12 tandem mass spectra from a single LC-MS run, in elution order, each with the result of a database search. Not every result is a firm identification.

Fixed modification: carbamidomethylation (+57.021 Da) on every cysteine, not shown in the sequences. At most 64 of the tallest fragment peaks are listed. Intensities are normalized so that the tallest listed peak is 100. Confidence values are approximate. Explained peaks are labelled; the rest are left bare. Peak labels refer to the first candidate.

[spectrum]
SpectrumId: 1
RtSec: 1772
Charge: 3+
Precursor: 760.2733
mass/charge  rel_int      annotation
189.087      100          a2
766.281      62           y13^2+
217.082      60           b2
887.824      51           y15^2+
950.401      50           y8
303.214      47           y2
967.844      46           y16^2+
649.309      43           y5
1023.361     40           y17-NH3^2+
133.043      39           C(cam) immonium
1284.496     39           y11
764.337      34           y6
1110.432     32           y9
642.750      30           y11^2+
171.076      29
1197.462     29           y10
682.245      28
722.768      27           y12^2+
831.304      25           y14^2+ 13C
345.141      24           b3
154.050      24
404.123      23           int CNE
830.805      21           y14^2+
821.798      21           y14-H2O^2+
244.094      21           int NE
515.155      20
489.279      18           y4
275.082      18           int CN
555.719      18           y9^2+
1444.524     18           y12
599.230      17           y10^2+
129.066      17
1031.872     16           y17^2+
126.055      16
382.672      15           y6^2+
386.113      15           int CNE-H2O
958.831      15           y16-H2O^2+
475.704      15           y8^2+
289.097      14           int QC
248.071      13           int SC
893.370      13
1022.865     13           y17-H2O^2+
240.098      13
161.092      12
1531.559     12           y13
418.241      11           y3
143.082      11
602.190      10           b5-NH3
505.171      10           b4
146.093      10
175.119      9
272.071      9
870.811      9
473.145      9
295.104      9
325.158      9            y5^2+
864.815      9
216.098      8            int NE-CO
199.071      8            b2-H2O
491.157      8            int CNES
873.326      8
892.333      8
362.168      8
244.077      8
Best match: SEQCNESCSSCGEDCADRK, secure, 99%
PTMs: only the fixed ones
Elemental formula: C81H131N29O40S4
Calculated mass: 2277.7991 Da
Error: -0.4 ppm
Cleavages seen: 15 of 18
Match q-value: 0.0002
Order taken from the database: S1-E2, G12-E13, R18-K19

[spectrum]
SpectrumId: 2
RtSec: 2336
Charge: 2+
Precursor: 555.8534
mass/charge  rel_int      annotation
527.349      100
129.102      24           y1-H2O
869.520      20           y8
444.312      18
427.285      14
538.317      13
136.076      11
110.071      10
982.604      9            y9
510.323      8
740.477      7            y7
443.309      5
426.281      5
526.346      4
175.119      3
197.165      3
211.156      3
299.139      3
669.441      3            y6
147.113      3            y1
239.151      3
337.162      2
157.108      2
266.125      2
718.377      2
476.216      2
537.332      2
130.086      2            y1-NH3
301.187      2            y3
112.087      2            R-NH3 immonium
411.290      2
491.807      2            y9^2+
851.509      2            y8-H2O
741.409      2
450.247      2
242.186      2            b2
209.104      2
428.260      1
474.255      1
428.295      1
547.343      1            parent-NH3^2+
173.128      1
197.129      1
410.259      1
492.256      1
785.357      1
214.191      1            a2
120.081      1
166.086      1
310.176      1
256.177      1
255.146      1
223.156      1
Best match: KIEAIVRPGK, secure, 99%
PTMs: none
Elemental formula: C50H91N15O13
Calculated mass: 1109.6921 Da
Error: +0.2 ppm
Cleavages seen: 6 of 9
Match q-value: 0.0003
Order taken from the database: I5-R7, P8-G9

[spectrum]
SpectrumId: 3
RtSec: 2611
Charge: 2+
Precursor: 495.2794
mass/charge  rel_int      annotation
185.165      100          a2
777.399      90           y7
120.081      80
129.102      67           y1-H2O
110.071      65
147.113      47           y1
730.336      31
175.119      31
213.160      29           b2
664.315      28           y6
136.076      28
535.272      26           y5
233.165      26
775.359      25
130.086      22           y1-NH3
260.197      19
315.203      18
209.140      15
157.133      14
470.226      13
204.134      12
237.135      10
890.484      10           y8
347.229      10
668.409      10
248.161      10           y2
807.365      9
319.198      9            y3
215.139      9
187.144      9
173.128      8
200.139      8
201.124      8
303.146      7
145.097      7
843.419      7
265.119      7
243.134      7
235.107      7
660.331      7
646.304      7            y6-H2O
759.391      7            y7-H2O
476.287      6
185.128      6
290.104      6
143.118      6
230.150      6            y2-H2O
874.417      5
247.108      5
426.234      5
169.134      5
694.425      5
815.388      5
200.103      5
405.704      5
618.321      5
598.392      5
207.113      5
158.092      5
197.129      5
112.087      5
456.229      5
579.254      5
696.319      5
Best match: VILESEATK, secure, 99%
PTMs: none
Elemental formula: C43H76N10O16
Calculated mass: 988.5441 Da
Error: +0.2 ppm
Cleavages seen: 7 of 8
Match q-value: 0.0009
Order taken from the database: S5-E6

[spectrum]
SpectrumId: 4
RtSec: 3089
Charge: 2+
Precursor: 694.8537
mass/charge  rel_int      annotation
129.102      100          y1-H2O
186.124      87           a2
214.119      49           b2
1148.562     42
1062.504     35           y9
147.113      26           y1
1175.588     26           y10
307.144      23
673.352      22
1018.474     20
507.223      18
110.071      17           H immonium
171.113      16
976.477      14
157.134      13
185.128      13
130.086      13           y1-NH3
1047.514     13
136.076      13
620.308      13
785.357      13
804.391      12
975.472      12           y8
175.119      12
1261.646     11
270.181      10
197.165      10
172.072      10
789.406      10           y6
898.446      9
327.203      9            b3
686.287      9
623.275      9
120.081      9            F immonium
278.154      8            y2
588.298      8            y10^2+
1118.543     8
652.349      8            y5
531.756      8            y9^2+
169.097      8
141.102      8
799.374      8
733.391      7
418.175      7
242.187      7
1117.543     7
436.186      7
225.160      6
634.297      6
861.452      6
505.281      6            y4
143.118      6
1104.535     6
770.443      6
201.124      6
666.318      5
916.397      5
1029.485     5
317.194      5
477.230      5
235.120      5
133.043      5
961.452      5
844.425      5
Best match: NVISGEHFQVMK, secure, 99%
PTMs: none
Elemental formula: C61H97N17O18S
Calculated mass: 1387.6918 Da
Error: +0.7 ppm
Cleavages seen: 8 of 11
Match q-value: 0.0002
Order taken from the database: N1-V2, G5-E6, Q9-V10
Apparently also in the isolation window: KITADQLLAECK/2 at m/z 695.37, with b2 242.187, y2 307.144, y3 436.186, y4 507.223, y5 620.308, y6 733.391, b7 770.443, y7 861.452, y8 976.477, y9 1047.514, y10 1148.562, y11 1261.646

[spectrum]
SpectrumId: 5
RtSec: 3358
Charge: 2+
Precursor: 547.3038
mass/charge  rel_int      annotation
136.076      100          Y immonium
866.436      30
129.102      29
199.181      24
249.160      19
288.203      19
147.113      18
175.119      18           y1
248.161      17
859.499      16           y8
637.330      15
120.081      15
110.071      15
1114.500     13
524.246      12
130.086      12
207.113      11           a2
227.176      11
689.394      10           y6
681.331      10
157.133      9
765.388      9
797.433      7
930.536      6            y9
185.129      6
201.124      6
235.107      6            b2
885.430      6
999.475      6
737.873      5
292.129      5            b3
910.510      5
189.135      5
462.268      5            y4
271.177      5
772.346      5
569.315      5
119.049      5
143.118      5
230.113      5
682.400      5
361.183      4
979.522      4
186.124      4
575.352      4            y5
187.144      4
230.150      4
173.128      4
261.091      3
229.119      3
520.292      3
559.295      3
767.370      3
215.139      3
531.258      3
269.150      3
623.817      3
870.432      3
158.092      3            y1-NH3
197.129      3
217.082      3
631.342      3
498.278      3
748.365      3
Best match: YAGLNLTVSR, secure, 99%
PTMs: none
Elemental formula: C48H80N14O15
Calculated mass: 1092.5928 Da
Error: +0.3 ppm
Cleavages seen: 7 of 9
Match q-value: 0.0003
Order taken from the database: T7-S9
Apparently also in the isolation window: ALLDLAVHSR/2 at m/z 547.82, with b2 185.129, y4 498.278, y5 569.315, y6 682.400, y8 910.510

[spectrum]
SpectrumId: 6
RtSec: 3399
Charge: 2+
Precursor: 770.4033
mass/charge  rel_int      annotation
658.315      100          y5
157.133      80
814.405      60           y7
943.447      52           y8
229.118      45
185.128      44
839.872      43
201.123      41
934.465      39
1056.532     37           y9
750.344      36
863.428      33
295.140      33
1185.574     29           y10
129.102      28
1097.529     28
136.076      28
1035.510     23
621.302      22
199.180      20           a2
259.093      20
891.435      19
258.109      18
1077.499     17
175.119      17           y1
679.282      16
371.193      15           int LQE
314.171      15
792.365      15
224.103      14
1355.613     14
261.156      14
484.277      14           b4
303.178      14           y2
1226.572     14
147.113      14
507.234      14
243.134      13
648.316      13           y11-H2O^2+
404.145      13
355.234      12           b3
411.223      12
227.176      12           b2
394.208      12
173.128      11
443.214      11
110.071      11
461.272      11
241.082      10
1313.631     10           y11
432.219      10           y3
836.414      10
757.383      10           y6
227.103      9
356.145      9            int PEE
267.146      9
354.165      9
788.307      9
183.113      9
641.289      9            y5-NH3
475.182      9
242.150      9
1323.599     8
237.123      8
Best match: LLQELEGVPEEQR, secure, 99%
PTMs: none
Elemental formula: C66H110N18O24
Calculated mass: 1538.7940 Da
Error: -1.3 ppm
Cleavages seen: 10 of 12
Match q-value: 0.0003
Order taken from the database: P9-E10
Apparently also in the isolation window: AIEEYAIECSLNK/2 at m/z 770.37, with y1 147.113, b2 185.128, y2 261.156, b3 314.171, b4 443.214, y4 461.272, y5 621.302, y6 750.344, y7 863.428, y8 934.465, y9 1097.529, y10 1226.572, y11 1355.613

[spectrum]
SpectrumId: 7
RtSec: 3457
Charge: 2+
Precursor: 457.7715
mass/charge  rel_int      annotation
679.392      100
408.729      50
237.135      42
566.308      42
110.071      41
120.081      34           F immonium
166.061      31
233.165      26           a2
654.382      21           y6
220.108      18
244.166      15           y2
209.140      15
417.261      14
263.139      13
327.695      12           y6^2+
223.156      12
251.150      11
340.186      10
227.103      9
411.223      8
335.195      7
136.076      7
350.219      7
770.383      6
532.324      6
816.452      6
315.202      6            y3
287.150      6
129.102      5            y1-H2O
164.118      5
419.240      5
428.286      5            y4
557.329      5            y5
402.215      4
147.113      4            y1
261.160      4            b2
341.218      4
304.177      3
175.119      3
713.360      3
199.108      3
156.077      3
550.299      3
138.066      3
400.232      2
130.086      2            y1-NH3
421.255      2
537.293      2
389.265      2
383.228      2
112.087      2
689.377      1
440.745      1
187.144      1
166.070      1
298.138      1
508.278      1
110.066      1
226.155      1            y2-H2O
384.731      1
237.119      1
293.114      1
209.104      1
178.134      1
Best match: LFPEIAPK, secure, 99%
PTMs: none
Elemental formula: C45H71N9O11
Calculated mass: 913.5273 Da
Error: +1.2 ppm
Cleavages seen: 6 of 7
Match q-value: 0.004
Order taken from the database: L1-F2

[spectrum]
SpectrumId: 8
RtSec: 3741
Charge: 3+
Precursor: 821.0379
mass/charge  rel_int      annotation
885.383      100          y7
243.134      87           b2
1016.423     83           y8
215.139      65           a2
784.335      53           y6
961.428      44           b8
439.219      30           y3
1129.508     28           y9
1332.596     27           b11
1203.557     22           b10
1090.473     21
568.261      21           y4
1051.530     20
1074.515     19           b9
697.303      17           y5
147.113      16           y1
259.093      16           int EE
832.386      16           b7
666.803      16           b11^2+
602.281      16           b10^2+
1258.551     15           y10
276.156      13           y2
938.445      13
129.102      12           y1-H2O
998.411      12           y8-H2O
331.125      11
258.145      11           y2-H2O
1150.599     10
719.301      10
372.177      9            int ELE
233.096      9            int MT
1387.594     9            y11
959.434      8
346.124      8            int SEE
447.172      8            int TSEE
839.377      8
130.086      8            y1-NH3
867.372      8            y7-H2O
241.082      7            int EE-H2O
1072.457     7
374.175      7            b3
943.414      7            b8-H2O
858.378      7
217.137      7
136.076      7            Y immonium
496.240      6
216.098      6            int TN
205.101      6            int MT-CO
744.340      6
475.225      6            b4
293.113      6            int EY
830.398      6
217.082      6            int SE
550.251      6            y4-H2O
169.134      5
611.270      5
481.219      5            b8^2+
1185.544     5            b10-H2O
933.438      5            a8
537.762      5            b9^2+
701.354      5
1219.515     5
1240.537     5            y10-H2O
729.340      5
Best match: IEMTNKDELEELMTSEEYEK, secure, 99%
PTMs: none
Elemental formula: C103H165N23O42S2
Calculated mass: 2460.0924 Da
Error: -0.2 ppm
Cleavages seen: 16 of 19
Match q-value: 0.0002
Order taken from the database: I1-E2, N5-D7

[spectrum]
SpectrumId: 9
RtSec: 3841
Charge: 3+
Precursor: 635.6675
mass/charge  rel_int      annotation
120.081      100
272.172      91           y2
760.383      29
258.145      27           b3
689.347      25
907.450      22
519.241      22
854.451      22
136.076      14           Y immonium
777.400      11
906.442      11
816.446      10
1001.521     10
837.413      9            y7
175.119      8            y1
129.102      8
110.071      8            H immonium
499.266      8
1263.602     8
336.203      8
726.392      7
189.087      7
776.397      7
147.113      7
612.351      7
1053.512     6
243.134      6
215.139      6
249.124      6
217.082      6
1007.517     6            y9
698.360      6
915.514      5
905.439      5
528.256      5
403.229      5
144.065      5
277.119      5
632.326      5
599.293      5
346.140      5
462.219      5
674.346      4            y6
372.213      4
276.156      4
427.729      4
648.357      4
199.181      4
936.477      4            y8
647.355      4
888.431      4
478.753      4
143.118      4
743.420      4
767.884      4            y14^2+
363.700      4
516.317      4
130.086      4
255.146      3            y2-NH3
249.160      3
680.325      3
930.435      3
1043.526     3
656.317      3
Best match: SGLIYGIGHAVYSISDPR, probable, 90%
PTMs: none
Elemental formula: C86H133N23O26
Calculated mass: 1903.9792 Da
Error: +0.8 ppm
Cleavages seen: 8 of 17
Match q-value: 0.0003
Order taken from the database: S1-L3, Y5-H9, S13-D16
Apparently also in the isolation window: VVHYINQFFAGIGGEEK/3 at m/z 636.66, with y1 147.113, y2 276.156, b3 336.203, y4 462.219, b4 499.266, y5 519.241, b5 612.351, y6 632.326, y7 689.347, b6 726.392, y8 760.383, b7 854.451, y9 907.450, b8 1001.521

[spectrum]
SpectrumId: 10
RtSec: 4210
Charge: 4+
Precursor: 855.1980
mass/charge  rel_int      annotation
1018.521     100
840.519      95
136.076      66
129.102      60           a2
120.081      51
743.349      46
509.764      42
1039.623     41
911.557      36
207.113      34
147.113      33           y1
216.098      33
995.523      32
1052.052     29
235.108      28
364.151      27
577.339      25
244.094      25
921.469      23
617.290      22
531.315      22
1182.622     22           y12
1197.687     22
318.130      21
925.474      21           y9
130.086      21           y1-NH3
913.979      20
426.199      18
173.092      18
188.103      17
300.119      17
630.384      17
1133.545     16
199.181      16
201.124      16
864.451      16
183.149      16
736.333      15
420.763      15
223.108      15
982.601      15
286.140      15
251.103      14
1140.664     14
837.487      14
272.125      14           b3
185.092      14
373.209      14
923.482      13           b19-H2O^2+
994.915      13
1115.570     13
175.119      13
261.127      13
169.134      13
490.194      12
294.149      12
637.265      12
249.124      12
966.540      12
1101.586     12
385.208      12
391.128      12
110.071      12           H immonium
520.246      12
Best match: GVDVLKPHLTGESATSLGTCVIGTVAGDLHDIGK, uncertain, 60% / other, uncertain, 40%

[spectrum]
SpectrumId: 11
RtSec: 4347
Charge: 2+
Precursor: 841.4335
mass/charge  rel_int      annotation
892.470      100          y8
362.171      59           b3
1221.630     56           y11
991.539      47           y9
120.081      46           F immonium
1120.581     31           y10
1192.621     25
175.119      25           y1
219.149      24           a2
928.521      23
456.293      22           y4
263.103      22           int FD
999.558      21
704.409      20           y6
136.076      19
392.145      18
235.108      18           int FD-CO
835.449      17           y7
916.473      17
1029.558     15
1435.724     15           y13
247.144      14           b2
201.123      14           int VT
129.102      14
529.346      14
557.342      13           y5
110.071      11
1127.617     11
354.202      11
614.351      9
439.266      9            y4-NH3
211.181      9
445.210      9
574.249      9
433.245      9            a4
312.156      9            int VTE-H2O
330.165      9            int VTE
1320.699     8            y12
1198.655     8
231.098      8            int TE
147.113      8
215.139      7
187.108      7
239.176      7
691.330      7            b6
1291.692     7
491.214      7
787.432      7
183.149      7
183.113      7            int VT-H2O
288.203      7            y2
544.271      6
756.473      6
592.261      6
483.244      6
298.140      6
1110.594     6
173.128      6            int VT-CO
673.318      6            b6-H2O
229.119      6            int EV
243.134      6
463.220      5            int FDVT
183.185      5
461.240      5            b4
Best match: VFDVTEVGMFTPALR, secure, 99%
PTMs: none
Elemental formula: C77H120N18O22S
Calculated mass: 1680.8545 Da
Error: -1.2 ppm
Cleavages seen: 12 of 14
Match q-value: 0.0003
Order taken from the database: V1-F2, P12-A13

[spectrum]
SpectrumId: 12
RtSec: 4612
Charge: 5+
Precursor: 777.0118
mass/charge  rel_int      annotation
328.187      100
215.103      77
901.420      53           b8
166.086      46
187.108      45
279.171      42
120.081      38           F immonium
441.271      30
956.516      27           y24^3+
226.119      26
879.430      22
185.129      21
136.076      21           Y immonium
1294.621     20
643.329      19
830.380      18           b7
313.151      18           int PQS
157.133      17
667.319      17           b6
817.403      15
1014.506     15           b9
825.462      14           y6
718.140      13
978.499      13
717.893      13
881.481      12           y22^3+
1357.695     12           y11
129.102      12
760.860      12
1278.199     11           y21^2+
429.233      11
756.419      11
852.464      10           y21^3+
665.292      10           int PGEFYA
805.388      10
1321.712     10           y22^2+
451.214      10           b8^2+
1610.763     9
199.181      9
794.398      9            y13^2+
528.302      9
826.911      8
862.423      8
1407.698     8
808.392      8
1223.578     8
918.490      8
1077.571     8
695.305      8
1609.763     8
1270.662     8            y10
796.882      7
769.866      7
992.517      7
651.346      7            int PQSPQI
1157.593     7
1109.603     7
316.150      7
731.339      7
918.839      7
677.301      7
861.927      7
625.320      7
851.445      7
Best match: VHPGEFYALPQSPQIFKQLLMVSGMEKYFQIVR, probable, 90%
PTMs: none
Elemental formula: C182H278N44O46S2
Calculated mass: 3880.0208 Da
Error: +0.5 ppm
Cleavages seen: 10 of 32
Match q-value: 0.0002
Order taken from the database: V1-F6, P10-Q11, P13-L20, M21-V22, G24-K27, Y28-R33

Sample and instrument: Enzymatic digestion was performed using trypsin. Instrument: Orbitrap Exploris 480 (fragmentation by HCD).